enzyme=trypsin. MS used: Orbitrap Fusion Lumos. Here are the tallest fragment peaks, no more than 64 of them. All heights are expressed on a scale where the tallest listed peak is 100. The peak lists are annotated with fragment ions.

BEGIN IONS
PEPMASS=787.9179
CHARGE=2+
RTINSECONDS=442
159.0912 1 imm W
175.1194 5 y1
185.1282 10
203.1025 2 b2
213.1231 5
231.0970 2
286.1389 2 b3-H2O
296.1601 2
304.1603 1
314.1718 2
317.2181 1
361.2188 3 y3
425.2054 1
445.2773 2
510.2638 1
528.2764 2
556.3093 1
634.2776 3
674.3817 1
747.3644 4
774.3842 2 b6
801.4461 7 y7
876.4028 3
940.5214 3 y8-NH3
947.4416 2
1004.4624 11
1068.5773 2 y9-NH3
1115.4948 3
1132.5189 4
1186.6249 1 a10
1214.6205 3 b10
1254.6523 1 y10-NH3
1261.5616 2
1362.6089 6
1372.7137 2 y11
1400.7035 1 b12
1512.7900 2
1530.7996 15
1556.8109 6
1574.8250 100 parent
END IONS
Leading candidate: TTTWQRPTLESVR, probability 90%
Modifications: none | Molecular formula: C68H111N21O22 | Calculated monoisotopic mass: 1573.8213 Da | Mass error: -0.0 ppm | Bonds covered: 4 of 12 | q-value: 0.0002 | Observed mass: 1573.821 Da | Residues whose order the peaks leave open: T3-R6, P7-E10, S11-V12